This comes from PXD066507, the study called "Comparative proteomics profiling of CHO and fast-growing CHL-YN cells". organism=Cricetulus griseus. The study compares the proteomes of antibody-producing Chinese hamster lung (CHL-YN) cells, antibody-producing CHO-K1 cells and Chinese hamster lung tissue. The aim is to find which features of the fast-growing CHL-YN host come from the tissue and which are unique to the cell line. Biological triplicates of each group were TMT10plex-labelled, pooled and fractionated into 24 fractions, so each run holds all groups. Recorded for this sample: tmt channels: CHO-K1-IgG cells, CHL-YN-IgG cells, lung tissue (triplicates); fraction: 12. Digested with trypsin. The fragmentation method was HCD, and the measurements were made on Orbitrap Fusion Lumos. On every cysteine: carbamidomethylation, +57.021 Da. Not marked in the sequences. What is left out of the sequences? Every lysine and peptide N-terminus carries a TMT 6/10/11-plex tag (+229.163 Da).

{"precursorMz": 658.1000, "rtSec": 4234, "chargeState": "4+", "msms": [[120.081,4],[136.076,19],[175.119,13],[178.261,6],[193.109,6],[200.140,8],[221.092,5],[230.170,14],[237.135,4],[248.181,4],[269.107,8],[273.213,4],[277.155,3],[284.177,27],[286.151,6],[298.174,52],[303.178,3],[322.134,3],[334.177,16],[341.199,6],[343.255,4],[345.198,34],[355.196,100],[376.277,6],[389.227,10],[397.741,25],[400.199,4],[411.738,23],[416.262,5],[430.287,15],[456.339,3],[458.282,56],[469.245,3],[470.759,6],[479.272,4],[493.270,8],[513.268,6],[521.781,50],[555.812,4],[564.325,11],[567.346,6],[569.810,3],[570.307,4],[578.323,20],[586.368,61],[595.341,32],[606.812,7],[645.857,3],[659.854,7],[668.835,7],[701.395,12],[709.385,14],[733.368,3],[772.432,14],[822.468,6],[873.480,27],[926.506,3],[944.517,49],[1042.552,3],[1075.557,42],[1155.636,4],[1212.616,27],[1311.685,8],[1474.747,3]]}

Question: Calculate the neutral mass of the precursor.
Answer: Using (m/z − 1.00728) × 4, the mass is 2628.371 Da.

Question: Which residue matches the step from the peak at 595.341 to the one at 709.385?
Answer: The spacing comes out at 114.044. That corresponds to asparagine (N), residue mass 114.043.

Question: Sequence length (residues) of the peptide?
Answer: It has 21 residues.

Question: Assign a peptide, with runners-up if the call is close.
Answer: DIHNIYGLYVHMATADGLIQR
Posterior probability: 99%

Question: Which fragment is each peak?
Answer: 136.076 (imm. Y), 175.119 (y1), 221.092 (internal YG), 230.170 (cleaved tag), 237.135 (internal VH), 269.107 (internal HM), 277.155 (internal IY), 286.151 (y2-17), 298.174 (b3^2), 303.178 (y2), 334.177 (internal IYG), 345.198 (b1), 355.196 (b4^2), 400.199 (internal YVH), 411.738 (b5^2), 416.262 (y3), 430.287 (a2), 458.282 (b2), 493.270 (b6^2), 513.268 (b7-17^2), 521.781 (b7^2), 567.346 (a3), 569.810 (b8-17^2), 578.323 (b8^2), 586.368 (y5), 595.341 (b3), 606.812 (y11^2), 659.854 (b9^2), 701.395 (y6), 709.385 (b4), 772.432 (y7), 822.468 (b5), 873.480 (y8), 926.506 (y9-18), 944.517 (y9), 1042.552 (b7), 1075.557 (y10), 1155.636 (b8), 1212.616 (y11), 1311.685 (y12), 1474.747 (y13)

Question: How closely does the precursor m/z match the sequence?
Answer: +0.9 ppm, based on a calculated m/z of 658.0994.

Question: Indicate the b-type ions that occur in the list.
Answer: b1, b2, b3, b4, b5, b6, b7, b8 and b9.

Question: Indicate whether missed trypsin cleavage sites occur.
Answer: Missed cleavages: none.

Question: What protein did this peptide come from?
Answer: Neutral alpha-glucosidase AB (Ganab, A0A8C2MU62), residues 592 to 612 (other genes whose proteins hold it: 1).